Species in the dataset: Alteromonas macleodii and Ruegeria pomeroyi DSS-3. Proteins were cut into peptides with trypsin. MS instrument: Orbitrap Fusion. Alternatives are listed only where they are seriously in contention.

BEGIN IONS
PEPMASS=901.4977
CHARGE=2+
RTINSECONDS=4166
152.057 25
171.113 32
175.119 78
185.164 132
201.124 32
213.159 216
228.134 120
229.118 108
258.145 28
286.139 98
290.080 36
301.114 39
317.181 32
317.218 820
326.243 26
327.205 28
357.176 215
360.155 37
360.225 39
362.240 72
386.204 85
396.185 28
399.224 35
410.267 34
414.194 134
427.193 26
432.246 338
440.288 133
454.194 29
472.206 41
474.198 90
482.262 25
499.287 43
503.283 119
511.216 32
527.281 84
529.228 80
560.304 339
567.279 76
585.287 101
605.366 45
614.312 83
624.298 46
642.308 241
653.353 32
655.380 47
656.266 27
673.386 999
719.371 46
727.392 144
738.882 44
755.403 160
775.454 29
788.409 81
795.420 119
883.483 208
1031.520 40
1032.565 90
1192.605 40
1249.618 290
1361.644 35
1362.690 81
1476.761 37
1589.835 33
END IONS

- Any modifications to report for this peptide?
  Yes. Reportable: carbamidomethylation on C7.

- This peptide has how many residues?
  The peptide is 17 residues long.

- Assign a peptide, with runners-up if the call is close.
    IVLNIGC(cam)GAEAVKDSKK, 0.99

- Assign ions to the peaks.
  362.240 → y3
605.366 → y5
775.454 → y7
1032.565 → y10
1192.605 → y11
1249.618 → y12
1362.690 → y13
1476.761 → y14
738.882 → y14 2+
1589.835 → y15
795.420 → y15 2+
213.159 → b2
326.243 → b3
440.288 → b4
755.403 → b15-H2O 2+
185.164 → a2
327.205 → internal VLN

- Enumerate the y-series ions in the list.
  y3, y5, y7, y10, y11, y12, y13, y14 and y15.

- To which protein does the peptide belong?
  Large ribosomal subunit protein uL5 (rplE, Q5LW46, Ruegeria pomeroyi), residues 41 to 57.